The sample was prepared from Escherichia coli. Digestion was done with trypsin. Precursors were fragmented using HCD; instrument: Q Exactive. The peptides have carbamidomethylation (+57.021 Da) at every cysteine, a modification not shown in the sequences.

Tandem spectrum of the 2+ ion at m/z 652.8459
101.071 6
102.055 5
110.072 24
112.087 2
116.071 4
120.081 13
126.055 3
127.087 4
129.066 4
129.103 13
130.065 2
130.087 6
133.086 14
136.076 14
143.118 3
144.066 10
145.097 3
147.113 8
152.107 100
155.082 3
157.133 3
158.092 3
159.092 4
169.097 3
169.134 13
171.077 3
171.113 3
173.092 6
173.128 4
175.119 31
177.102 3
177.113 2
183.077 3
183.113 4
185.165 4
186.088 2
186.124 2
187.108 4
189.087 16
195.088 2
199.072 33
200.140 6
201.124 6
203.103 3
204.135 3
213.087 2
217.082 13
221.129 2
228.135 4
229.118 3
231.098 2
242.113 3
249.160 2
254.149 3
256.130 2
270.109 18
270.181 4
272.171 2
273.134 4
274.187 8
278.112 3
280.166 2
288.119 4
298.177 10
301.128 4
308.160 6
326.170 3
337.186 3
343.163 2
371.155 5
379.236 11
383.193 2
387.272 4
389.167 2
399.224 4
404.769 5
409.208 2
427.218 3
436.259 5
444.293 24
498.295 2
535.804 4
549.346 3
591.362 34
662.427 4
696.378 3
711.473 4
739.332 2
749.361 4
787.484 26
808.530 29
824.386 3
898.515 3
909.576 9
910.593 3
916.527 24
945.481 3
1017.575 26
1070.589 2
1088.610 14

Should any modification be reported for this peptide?
Yes, as follows: crotonylation on K6.

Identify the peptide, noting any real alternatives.
DTATEK(+68.03)FGLVR (very strong)

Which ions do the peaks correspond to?
y5 at 591.362, b2-H2O at 199.072, y1 at 175.119, y6 at 787.484, y8 at 1017.575, y7 at 916.527, y4 at 444.293, b3-H2O at 270.109, a2 at 189.087, y9 at 1088.610, b2 at 217.082, immonium F at 120.081, y2 at 274.187, b4-H2O at 371.155, immonium E at 102.055, internal-GLV at 270.181, y3 at 387.272, b3 at 288.119, y9-H2O^2+ at 535.804, y1-NH3 at 158.092, y7-H2O at 898.515, internal-TEK(+68.03) at 427.218, b4 at 389.167, immonium R-NH3 at 112.087, internal-TEK(+68.03)-H2O at 409.208

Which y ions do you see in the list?
y1, y2, y3, y4, y5, y6, y7, y8 and y9.

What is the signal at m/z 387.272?
The peak at m/z 387.272 belongs to y3, i.e. the last 3 residues (LVR), charge 1+.

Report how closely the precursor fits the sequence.
Since the calculated m/z is 652.8459, the error works out to 0.0 ppm.

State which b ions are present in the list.
b2, b3 and b4.